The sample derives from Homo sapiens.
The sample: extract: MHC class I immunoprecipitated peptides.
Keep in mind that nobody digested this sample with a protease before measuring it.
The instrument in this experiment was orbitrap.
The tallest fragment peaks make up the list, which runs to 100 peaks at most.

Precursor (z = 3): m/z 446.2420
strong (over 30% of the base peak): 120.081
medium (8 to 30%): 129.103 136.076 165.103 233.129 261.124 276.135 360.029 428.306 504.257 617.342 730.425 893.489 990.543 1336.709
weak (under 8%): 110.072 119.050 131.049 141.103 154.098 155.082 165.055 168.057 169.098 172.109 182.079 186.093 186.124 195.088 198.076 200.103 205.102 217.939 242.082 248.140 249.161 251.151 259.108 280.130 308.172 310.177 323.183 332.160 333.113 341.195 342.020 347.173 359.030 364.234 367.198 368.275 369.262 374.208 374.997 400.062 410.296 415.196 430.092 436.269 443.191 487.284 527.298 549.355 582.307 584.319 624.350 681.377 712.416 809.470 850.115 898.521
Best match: FQAPYLLHGKY
Reliability: 99%
Elemental formula: C66H93N15O15
Theoretical neutral mass: 1335.6976 Da
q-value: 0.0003
From protein: MICOS complex subunit MIC10 (MICOS10, Q5TGZ0)
Residues: 62-72
Protein's organism: Homo sapiens
Peak assignments: 120.081 imm(F), 990.543 y8, 1336.709 precursor, 136.076 imm(Y), 893.489 y7, 276.135 b2, 504.257 y4, 233.129 PY-CO internal, 730.425 y6, 261.124 PY internal, 617.342 y5, 141.103 AP-CO internal, 367.198 y3, 259.108 b2-NH3, 169.098 AP internal, 323.183 HGK internal, 110.072 imm(H), 186.124 GK internal, 374.208 PYL internal, 195.088 HG internal, 251.151 LH internal, 182.079 y1, 172.109 QA-CO internal, 310.177 y2, 332.160 APY internal, 436.269 LHGK internal, 624.350 PYLLH internal, 364.234 LLH internal, 347.173 b3, 200.103 QA internal, 681.377 PYLLHG internal, 248.140 a2, 527.298 YLLH internal, 308.172 LHG internal